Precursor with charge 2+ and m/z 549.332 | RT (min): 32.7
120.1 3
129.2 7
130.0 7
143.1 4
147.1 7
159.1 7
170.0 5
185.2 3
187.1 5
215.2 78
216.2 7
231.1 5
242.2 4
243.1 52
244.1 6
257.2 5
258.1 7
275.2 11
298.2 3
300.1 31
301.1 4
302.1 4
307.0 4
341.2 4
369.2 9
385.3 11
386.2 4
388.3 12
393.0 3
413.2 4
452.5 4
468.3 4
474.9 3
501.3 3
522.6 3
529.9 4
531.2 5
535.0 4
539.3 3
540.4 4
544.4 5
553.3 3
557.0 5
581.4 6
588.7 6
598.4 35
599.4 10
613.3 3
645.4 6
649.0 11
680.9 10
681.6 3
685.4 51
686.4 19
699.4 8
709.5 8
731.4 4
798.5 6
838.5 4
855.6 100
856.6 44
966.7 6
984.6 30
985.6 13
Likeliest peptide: IEGISPLLQK
Probability correct: 0.99
Modified residues: none
Chemical formula: C50H88N12O15
Calculated monoisotopic mass: 1096.6492 Da
Share of listed intensity explained: 74%
Cleavages seen: 9 of 9
Organism: Ruminiclostridium cellulolyticum
Neutral mass: 1096.649 Da
Order not fixed by the main ion series: none
Fragment annotation: 147.1 -> y1 | 275.2 -> y2 | 388.3 -> y3 | 501.3 -> y4 | 598.4 -> y5 | 685.4 -> y6 | 798.5 -> y7 | 855.6 -> y8 | 984.6 -> y9 | 243.1 -> b2 | 300.1 -> b3 | 413.2 -> b4 | 129.2 -> y1-H2O | 257.2 -> y2-H2O | 258.1 -> y2-NH3 | 581.4 -> y5-NH3 | 838.5 -> y8-NH3 | 966.7 -> y9-H2O | 215.2 -> a2 | 385.3 -> a4 | 540.4 -> p-H2O 2+ | 599.4 -> y5 iso1 | 686.4 -> y6 iso1 | 856.6 -> y8 iso1 | 985.6 -> y9 iso1

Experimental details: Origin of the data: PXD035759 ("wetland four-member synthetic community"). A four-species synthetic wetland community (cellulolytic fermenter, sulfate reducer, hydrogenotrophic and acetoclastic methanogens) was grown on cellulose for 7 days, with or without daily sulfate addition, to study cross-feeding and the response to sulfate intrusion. The digest was prepared with trypsin. The peptide ions were fragmented by HCD; the mass spectrometer was LTQ Orbitrap Elite. Expect fragment mass errors of up to 0.5 m/z.